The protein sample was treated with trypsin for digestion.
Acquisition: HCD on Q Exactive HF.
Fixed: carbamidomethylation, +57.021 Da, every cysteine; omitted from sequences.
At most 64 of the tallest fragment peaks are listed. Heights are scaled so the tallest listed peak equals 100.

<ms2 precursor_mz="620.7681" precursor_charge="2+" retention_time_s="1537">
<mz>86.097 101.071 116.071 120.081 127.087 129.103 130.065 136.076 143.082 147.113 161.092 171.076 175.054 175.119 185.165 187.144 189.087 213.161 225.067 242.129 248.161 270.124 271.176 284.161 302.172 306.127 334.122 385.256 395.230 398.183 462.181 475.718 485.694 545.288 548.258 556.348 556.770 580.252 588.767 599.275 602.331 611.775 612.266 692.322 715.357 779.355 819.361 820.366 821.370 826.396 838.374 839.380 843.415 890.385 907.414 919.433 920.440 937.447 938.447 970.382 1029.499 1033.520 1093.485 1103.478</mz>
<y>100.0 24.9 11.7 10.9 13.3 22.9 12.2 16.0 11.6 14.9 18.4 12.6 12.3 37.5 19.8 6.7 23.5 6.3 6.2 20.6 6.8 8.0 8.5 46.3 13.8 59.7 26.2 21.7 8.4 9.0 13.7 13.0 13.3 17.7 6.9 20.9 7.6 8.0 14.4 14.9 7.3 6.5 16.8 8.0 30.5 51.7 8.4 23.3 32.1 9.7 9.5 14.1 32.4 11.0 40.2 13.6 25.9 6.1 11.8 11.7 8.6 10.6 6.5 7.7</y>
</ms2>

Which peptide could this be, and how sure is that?
M[Oxidation]WQSM[Oxidation]CPLR, probability 99%

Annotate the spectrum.
mz,ion
86.097,imm L/I
101.071,imm Q
175.119,y_1
270.124,b_2-CH4SO
271.176,y_2-NH3
306.127,a_2
334.122,b_2
385.256,y_3
398.183,b_3-CH4SO
462.181,b_3
545.288,y_4
588.767,precursor-CH4SO++
692.322,y_5
715.357,y_6-CH4SO
779.355,y_6
843.415,y_7-CH4SO
890.385,y_7-NH3
907.414,y_7
1029.499,y_8-CH4SO
1093.485,y_8

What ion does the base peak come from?
m/z 86.097 is assigned as imm L/I, that is, the immonium ion of leucine or isoleucine.

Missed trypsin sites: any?
There are none.